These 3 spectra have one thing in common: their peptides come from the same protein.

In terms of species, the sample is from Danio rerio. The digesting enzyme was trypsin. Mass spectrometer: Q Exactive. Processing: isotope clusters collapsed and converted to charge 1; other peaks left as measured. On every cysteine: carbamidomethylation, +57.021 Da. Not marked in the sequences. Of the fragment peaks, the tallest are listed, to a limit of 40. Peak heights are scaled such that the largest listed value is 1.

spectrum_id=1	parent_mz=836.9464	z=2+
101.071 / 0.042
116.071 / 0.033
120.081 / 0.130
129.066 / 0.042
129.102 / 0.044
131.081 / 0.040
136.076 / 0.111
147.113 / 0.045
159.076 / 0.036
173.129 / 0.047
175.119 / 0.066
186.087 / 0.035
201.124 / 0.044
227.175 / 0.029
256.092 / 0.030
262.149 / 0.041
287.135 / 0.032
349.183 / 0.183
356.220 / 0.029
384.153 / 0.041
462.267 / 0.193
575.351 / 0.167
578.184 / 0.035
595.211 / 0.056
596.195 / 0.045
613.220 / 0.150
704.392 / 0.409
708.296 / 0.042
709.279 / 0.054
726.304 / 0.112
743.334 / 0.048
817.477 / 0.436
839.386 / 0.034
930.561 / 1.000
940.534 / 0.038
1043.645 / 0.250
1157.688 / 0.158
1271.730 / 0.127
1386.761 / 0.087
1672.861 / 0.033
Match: GAGTDNNILIEILSSR
Confidence: high
Peak annotations:
m/z 101.07: a2
m/z 129.07: b2
m/z 131.08: GT-CO internal
m/z 159.08: GT internal
m/z 173.13: LS-CO internal
m/z 175.12: y1
m/z 186.09: b3
m/z 201.12: LS internal
m/z 227.18: IL internal
m/z 262.15: y2
m/z 287.14: b4
m/z 349.18: y3
m/z 356.22: LIE internal
m/z 384.15: b5-H2O
m/z 462.27: y4
m/z 575.35: y5
m/z 613.22: b7-NH3
m/z 704.39: y6
m/z 726.30: b8-NH3
m/z 743.33: b8
m/z 817.48: y7
m/z 839.39: b9-NH3
m/z 930.56: y8
m/z 1043.65: y9
m/z 1157.69: y10
m/z 1271.73: y11
m/z 1386.76: y12

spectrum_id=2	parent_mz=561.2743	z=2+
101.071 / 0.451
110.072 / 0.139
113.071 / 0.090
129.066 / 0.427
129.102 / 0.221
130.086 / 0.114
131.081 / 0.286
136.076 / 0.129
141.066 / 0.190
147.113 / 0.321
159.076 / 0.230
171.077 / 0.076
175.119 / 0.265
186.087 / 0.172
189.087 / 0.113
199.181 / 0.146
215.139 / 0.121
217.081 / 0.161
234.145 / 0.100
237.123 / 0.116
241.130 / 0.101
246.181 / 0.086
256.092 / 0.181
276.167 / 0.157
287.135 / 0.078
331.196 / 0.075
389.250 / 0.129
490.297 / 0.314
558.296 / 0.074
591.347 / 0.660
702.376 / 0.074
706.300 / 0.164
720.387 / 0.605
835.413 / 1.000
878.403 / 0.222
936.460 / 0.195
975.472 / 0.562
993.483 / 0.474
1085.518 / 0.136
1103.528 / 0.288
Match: GAGTDETTLTR
Confidence: high
Peak annotations:
m/z 101.07: a2
m/z 129.07: b2
m/z 131.08: GT-CO internal
m/z 141.07: GT-H2O internal
m/z 159.08: GT internal
m/z 175.12: y1
m/z 186.09: b3
m/z 189.09: TD-CO internal
m/z 215.14: TL internal
m/z 217.08: TD internal
m/z 276.17: y2
m/z 287.14: b4
m/z 389.25: y3
m/z 490.30: y4
m/z 591.35: y5
m/z 702.38: y6-H2O
m/z 720.39: y6
m/z 835.41: y7
m/z 936.46: y8
m/z 975.47: y9-H2O
m/z 993.48: y9

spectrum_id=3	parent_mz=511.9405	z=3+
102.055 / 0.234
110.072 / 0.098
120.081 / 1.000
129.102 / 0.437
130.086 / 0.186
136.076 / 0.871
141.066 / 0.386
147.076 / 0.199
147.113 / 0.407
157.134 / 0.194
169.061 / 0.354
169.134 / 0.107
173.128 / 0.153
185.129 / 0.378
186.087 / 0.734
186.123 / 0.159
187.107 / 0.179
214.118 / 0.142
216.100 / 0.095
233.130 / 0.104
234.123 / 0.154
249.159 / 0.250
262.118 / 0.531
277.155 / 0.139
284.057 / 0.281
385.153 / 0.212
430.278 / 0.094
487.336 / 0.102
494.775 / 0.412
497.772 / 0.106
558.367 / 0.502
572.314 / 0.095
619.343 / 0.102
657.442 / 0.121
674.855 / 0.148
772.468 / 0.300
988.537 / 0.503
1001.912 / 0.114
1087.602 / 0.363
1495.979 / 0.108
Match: ANFNVSEDVAALRK
Confidence: high
Peak annotations:
m/z 102.06: imm(E)
m/z 120.08: imm(F)
m/z 129.10: y1-H2O
m/z 130.09: y1-NH3
m/z 147.11: y1
m/z 157.13: AL-CO internal
m/z 169.06: b2-NH3
m/z 185.13: AL internal
m/z 186.09: b2
m/z 186.12: NV-CO internal
m/z 187.11: VS internal
m/z 214.12: NV internal
m/z 234.12: NF-CO internal
m/z 262.12: NF internal
m/z 487.34: y4
m/z 494.78: y9 2+
m/z 558.37: y5
m/z 657.44: y6
m/z 674.86: y12 2+
m/z 772.47: y7
m/z 988.54: y9
m/z 1087.60: y10

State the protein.
Annexin (anxa3a, A0A8M1N272).

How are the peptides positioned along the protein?
ANFNVSEDVAALRK (33-46), GAGTDNNILIEILSSR (122-137), GAGTDETTLTR (281-291).

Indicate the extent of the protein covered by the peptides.
Out of 340 residues, 41; that is 12%.